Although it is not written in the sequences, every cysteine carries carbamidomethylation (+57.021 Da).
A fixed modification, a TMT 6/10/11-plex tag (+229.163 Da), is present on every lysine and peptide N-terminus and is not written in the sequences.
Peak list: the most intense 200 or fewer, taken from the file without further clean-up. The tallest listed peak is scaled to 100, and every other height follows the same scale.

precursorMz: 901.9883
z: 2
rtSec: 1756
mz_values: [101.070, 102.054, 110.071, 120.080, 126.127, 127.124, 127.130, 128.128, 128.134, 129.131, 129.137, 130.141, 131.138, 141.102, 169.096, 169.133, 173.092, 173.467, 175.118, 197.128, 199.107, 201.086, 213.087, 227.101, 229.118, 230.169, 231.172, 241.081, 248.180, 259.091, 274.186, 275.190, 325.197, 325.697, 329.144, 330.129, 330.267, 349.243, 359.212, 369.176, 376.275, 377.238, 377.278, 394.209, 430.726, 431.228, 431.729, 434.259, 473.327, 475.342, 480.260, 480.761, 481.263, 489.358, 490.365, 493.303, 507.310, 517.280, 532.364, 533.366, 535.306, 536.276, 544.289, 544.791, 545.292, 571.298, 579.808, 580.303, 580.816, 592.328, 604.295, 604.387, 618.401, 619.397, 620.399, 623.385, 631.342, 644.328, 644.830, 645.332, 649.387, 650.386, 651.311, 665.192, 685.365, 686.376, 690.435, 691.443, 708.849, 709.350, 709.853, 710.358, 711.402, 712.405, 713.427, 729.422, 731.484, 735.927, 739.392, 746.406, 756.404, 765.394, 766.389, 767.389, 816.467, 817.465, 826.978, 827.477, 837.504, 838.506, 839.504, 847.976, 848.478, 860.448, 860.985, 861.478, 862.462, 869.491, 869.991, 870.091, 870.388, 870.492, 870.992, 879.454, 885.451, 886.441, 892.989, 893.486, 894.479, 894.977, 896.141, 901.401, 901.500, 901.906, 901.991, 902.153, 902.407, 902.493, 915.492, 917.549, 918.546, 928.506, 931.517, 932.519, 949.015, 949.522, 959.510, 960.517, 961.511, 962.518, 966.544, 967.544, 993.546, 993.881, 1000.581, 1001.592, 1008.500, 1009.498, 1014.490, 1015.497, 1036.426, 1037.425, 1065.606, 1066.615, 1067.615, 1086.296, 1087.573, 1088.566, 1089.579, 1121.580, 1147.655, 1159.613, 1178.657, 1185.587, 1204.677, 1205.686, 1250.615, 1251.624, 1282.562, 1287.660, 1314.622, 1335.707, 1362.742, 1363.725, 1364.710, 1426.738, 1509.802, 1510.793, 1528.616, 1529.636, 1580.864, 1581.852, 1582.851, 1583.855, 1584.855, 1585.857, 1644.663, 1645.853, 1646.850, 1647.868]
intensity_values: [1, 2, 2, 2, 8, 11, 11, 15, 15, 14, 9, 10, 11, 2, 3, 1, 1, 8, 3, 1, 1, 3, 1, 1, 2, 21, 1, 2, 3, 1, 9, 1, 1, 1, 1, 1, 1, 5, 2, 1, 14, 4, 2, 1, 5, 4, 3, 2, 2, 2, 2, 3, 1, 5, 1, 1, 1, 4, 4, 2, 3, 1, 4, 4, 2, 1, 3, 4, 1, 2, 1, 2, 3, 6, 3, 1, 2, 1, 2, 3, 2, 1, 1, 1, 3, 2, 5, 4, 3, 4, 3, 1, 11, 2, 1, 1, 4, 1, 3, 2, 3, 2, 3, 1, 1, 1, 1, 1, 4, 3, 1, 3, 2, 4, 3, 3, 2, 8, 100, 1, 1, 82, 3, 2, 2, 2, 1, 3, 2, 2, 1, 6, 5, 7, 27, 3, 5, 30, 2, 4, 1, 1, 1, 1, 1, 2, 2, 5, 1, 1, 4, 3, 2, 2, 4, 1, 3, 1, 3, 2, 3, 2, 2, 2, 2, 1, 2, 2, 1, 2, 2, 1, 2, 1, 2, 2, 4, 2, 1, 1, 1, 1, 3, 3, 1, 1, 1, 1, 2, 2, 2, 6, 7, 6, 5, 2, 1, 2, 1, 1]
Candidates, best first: {"FGTGFM(ox)GELELK": "90%"}
PTMs: oxidation on M6
Formula: C77[13C]8H133N15[15N]2O23S
Mass error: -3.9 ppm
Explained intensity: 58%
Backbone bonds with an ion: 10 of 11
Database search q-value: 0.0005
Protein: Trehalase (CTHT_0056580, G0SCB0)
Protein's organism: Chaetomium thermophilum
Order not fixed by the main ion series: G7-E8
Ions assigned: 102.054 (imm. E), 120.080 (imm. F), 126.127 (tag reporter), 127.124 (tag reporter), 127.130 (tag reporter), 128.128 (tag reporter), 128.134 (tag reporter), 129.131 (tag reporter), 129.137 (tag reporter), 130.141 (tag reporter), 131.138 (tag reporter), 230.169 (cleaved tag), 231.172 (cleaved tag iso1), 349.243 (a1+), 376.275 (y1+), 377.238 (b1+), 377.278 (y1+ iso1), 434.259 (b2+), 489.358 (y2+), 490.365 (y2+ iso1), 507.310 (a3+), 535.306 (b3+), 592.328 (b4+), 618.401 (y3+), 685.365 (y10++), 711.402 (a5+), 712.405 (a5+ iso1), 731.484 (y4+), 739.392 (b5+), 869.991 (parent-CH4SO++), 870.492 (parent-CH4SO++ iso1), 870.992 (parent-CH4SO++ iso2), 879.454 (b7-CH4SO+), 892.989 (parent-H2O++), 893.486 (parent-H2O++ iso1), 901.991 (parent++), 902.493 (parent++ iso1), 917.549 (y6+), 918.546 (y6+ iso1), 1000.581 (y7-CH4SO+), 1001.592 (y7-CH4SO+ iso1), 1008.500 (b8-CH4SO+), 1009.498 (b8-CH4SO+ iso1), 1121.580 (b9-CH4SO+), 1147.655 (y8-CH4SO+), 1185.587 (b9+), 1204.677 (y9-CH4SO+), 1205.686 (y9-CH4SO+ iso1), 1250.615 (b10-CH4SO+), 1251.624 (b10-CH4SO+ iso1), 1314.622 (b10+), 1362.742 (y11-CH4SO+), 1426.738 (y11+)

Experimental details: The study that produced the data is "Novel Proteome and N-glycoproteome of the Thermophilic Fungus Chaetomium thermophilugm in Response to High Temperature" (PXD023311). Species: Thermochaetoides thermophila. Sample details: strain: CGMCC 3.17990; material: mycelium; medium: CCM medium; time: 3 days growth; temperature: 30, 50 and 55 °C mixed in one TMT set; fraction: 5. The protein sample was treated with trypsin for digestion. The peptide ions were fragmented by HCD; the mass spectrometer was Q Exactive Plus.